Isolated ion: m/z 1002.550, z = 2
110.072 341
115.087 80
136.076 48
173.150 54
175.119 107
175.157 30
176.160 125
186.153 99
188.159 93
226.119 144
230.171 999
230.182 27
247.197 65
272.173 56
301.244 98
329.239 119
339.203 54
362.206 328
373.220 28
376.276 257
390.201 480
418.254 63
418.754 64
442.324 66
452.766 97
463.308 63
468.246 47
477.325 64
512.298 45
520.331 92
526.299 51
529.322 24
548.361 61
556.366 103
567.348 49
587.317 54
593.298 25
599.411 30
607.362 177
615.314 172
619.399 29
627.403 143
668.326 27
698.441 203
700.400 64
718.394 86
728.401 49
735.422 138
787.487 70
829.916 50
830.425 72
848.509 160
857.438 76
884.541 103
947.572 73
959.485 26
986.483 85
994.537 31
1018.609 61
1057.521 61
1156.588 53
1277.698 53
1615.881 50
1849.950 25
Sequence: (tmt)-C(cam)PQIEEAVIQSGSK(tmt)
Confidence in the match: 99%
Mods: a TMT 6/10/11-plex tag on the N-terminus, carbamidomethylation on C1 and a TMT 6/10/11-plex tag on K14
Elemental formula: C80[13C]8H148N20[15N]2O28S
Protein match: Guanine nucleotide-binding protein-like 3 (Gnl3, Q8CI11)
Observed mass: 2003.085 Da
Explained peaks:
- y1, 376.276
- y2, 463.308
- y3, 520.331
- y4, 607.362
- y5, 735.422
- y6, 848.509
- y7, 947.572
- y8, 1018.609
- b1, 390.201
- b3, 615.314
- b4, 728.401
- b5, 857.438
- b6, 986.483
- b7, 1057.521
- b8, 1156.588
- y5-NH3, 718.394
- a1, 362.206
- a3, 587.317
- a4, 700.400
- internal PQI, 339.203
- internal PQIE, 468.246
- internal PQIEEA, 668.326
- tag ion, 230.171

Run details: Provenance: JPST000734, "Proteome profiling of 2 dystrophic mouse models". organism=Mus musculus. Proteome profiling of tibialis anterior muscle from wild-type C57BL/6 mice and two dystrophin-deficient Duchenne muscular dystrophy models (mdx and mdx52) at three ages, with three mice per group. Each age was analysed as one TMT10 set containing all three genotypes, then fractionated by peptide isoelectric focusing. The proteins were cleaved with trypsin. Instrument = Q Exactive; fragmentation = HCD.